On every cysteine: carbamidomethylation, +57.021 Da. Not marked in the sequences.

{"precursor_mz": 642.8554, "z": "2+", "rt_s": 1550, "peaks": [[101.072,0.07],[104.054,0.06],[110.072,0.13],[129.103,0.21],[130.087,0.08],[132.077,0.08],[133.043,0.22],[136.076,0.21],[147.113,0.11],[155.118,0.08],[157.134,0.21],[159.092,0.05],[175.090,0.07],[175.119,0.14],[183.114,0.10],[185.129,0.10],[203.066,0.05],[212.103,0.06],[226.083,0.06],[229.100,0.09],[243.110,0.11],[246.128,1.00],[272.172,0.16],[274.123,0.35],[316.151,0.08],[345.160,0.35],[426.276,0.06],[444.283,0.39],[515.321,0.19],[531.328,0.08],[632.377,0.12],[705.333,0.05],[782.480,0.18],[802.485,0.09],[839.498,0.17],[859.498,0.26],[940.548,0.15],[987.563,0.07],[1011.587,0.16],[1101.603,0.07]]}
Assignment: CLATGPGIAPTVK (prob. 0.99)
Precursor error: +4.3 ppm
Bond coverage: 7 of 12
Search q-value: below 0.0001
Protein match: Filamin-B (Flnb, Q80X90)
Organism: Mus musculus
Order taken from the database: C1-L2, P6-I8, P10-V12
Peak annotations: 129.103: y1-H2O | 130.087: y1-NH3 | 133.043: a1 | 147.113: y1 | 157.134: internal LA-CO | 185.129: internal LA | 212.103: internal GPG | 246.128: a2 | 274.123: b2 | 345.160: b3 | 426.276: y4-H2O | 444.283: y4 | 515.321: y5 | 782.480: y8 | 839.498: y9 | 940.548: y10 | 1011.587: y11

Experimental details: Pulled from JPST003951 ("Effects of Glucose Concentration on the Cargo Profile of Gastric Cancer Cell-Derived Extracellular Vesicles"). The sample analysed here came from Mus musculus. Conditions of this sample: strain: GAN-KP gastric cancer cells; material: extracellular vesicles from conditioned medium. The enzyme used for digestion was trypsin. MS instrument: Q Exactive.